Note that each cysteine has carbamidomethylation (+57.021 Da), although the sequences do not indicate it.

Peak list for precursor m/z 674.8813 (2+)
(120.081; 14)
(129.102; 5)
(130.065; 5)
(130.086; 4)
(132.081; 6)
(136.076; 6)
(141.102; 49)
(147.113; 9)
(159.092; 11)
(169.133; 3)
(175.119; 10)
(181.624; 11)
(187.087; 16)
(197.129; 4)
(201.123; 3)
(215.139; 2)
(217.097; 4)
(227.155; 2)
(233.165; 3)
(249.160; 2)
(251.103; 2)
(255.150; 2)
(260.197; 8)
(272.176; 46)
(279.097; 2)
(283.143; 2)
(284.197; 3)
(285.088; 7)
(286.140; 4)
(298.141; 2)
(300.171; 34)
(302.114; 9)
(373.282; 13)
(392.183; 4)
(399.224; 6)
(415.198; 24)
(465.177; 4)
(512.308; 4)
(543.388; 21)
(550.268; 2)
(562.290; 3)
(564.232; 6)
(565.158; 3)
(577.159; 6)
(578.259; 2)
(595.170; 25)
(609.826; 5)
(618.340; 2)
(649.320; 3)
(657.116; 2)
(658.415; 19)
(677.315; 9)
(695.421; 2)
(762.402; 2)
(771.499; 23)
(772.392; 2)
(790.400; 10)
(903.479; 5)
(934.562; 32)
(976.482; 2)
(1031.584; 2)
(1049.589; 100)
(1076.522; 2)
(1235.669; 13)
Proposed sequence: LWDYLDGILIK
ID confidence: almost certain, 99%
Alternative assignments: none
Molecular formula: C66H101N13O17
Error: +3.1 ppm
Share of listed intensity explained: 64%
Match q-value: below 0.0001
Marked peaks: 147.113: y1+ +K; 260.197: y2+ +I; 373.282: y3+ +L; 543.388: y5+ +GI; 658.415: y6+ +D; 771.499: y7+ +L; 934.562: y8+ +Y; 1049.589: y9+ +D; 1235.669: y10+ +W; 618.340: y10++; 300.171: b2+ +LW; 415.198: b3+ +D; 578.259: b4+ +Y; 976.482: b8+; 129.102: y1-H2O+; 130.086: y1-NH3+; 1031.584: y9-H2O+; 609.826: y10-NH3++; 272.176: a2+; 550.268: a4+; 251.103: internal DY-CO; 279.097: internal DY; 284.197: internal GIL; 286.140: internal LDG; 302.114: internal WD; 392.183: internal DYL; 399.224: internal LDGI; 465.177: internal WDY; 136.076: imm Y; 159.092: imm W

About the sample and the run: Source species: Cricetulus griseus. Sample details: strain: CHO-K1GS (non-antibody producing); material: cell pellet; medium: CD FortiCHO with 4 mM L-glutamine; treatment: cycloheximide before harvest; dose: 100 µg/ml for 5 min; time: 96 h (exponential phase). The peptides come from proteins digested with trypsin. Recorded with HCD fragmentation (instrument: Orbitrap Eclipse).